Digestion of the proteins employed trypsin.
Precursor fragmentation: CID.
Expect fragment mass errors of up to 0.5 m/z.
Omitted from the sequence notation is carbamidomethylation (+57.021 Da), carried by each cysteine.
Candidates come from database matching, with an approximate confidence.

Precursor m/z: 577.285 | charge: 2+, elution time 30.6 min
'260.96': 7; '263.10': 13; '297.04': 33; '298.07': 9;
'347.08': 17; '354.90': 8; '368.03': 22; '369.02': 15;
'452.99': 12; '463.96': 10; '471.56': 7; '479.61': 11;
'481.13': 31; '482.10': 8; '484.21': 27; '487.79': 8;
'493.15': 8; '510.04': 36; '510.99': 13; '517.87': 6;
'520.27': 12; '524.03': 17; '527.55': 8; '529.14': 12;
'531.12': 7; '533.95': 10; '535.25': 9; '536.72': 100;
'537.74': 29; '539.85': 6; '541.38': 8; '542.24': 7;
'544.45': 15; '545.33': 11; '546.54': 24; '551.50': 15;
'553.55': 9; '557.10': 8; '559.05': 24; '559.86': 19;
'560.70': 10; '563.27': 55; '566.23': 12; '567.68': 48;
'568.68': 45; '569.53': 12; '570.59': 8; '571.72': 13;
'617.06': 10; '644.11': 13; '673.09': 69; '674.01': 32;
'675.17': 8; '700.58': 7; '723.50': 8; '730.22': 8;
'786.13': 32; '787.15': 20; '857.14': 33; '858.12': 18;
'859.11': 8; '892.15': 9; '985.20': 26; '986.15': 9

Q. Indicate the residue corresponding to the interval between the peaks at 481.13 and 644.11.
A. The interval measures 162.98 and matches tyrosine (Y), residue mass 163.06.

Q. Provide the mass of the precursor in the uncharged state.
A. 1152.555 Da [(m/z − 1.00728) × 2].

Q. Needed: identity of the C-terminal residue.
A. Arginine, written R.

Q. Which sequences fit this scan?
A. PAQALYYGDR
Estimated confidence: 0.99

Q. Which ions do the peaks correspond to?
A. b3 297.04 | y3 347.08 | b4 368.03 | b5 481.13 | b5+i 482.10 | y4 510.04 | y4+i 510.99 | b6 644.11 | y5 673.09 | y5+i 674.01 | y6 786.13 | y6+i 787.15 | y7 857.14 | y7+i 858.12 | y8 985.20 | y8+i 986.15

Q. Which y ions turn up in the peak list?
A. y3, y4, y5, y6, y7 and y8.

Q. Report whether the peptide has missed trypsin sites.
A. No missed sites.

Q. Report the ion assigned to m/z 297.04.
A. It is b3 at m/z 297.04: the first 3 residues (PAQ), charge 1+.